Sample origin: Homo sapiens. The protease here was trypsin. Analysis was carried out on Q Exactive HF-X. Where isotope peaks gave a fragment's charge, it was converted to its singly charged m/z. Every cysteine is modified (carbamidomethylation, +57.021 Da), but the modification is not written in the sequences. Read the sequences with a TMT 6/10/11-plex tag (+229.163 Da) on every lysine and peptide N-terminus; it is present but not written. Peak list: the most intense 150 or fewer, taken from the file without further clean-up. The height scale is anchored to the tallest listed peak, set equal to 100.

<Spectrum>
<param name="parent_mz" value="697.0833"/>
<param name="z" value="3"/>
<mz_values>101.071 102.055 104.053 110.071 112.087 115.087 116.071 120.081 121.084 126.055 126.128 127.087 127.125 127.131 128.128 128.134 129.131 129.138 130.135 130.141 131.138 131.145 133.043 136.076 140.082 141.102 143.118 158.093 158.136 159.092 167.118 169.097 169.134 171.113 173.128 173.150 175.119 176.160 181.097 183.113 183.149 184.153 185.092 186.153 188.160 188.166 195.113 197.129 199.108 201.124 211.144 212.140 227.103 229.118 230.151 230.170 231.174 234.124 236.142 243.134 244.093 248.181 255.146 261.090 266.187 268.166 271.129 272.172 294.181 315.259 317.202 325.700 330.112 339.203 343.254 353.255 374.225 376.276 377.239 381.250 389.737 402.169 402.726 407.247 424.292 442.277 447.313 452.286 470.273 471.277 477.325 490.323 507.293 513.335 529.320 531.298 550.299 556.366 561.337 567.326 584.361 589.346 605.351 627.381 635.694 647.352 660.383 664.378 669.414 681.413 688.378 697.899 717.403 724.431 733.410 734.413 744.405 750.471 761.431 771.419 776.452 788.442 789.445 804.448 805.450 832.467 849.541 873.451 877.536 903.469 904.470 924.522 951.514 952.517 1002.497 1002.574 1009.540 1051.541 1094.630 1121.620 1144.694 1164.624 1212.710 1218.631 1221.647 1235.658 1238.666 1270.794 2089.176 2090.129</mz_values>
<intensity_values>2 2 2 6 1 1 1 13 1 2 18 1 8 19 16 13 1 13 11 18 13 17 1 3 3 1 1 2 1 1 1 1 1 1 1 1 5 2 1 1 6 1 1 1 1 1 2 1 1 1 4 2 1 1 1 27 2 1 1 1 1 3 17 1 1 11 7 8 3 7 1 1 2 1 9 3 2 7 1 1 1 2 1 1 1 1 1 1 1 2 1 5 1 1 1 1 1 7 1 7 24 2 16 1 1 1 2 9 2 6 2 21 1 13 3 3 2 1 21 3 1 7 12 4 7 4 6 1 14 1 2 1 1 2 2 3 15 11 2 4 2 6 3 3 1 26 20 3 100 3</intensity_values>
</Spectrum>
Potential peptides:
1. SGPLPPVPLGIAPPPPTPR (99%)
Elemental formula: C96[13C]4H162N23[15N]O24
Monoisotopic mass: 2088.2298 Da
Precursor mass error: -0.8 ppm
Organism: Homo sapiens
Explained peaks: 175.119: y1 | 272.172: y2 | 470.273: y4 | 567.326: y5 | 664.378: y6 | 761.431: y7 | 832.467: y8 | 1002.574: y10 | 1212.710: y12 | 317.202: b1 | 374.225: b2 | 471.277: b3 | 584.361: b4 | 681.413: b5 | 877.536: b7 | 1144.694: b10 | 158.093: y1-NH3 | 255.146: y2-NH3 | 550.299: y5-NH3 | 647.352: y6-NH3 | 744.405: y7-NH3 | 556.366: a4 | 849.541: a7 | 268.166: GPL internal | 294.181: PPV internal | 339.203: GIAP internal | 381.250: PLGI internal | 452.286: PLGIA internal | 561.337: PPVPLG internal | 112.087: immonium R-NH3 | 230.170: intact tag | 126.128: reporter | 127.125: reporter | 127.131: reporter | 128.128: reporter | 128.134: reporter | 129.131: reporter | 129.138: reporter | 130.135: reporter | 130.141: reporter | 131.138: reporter | 131.145: reporter | 231.174: intact tag iso1